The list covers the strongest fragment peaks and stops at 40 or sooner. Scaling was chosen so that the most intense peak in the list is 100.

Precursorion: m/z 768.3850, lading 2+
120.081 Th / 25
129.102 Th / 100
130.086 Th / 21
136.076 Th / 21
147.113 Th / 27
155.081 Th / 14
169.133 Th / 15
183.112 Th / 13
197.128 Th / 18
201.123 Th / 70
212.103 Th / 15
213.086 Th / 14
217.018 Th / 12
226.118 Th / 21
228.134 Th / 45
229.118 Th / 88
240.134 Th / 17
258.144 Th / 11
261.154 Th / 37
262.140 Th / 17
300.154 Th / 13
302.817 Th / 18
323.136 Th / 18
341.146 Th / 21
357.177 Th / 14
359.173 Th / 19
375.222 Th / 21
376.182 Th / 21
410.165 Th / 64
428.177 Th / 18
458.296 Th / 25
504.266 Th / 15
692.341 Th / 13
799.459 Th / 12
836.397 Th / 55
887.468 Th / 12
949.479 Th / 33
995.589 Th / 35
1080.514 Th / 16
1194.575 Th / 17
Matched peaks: y1-H2O = 129.102, y1-NH3 = 130.086, y1 = 147.113, a2 = 201.123, b2 = 229.118, int(IGS-H2O) = 240.134, int(IGS) = 258.144, y2 = 262.140, int(ELN) = 357.177, int(LNM) = 359.173, y3 = 375.222, y4 = 504.266, y6 = 692.341, y8 = 836.397, y9 = 949.479, y10 = 1080.514, y11 = 1194.575
Suggested sequence: VELNMIGSSTELDK (prob. 99%)
Formula: C64H110N16O25S
Theoretical neutral mass: 1534.7549 Da
Precursor mass error: +0.4 ppm
Cleavages seen: 10 of 13
Protein: Chemotaxis protein CheA (cheA, B4EYQ3)
Species: Proteus mirabilis
Measured neutral mass: 1534.755 Da
Residues whose order the peaks leave open: V1-E2, G7-S8, S9-T10

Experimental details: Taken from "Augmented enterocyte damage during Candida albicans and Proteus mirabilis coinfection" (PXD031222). The study's record names Candida albicans and Proteus mirabilis HI4320. The protease used was trypsin. Spectra were acquired on Q Exactive HF.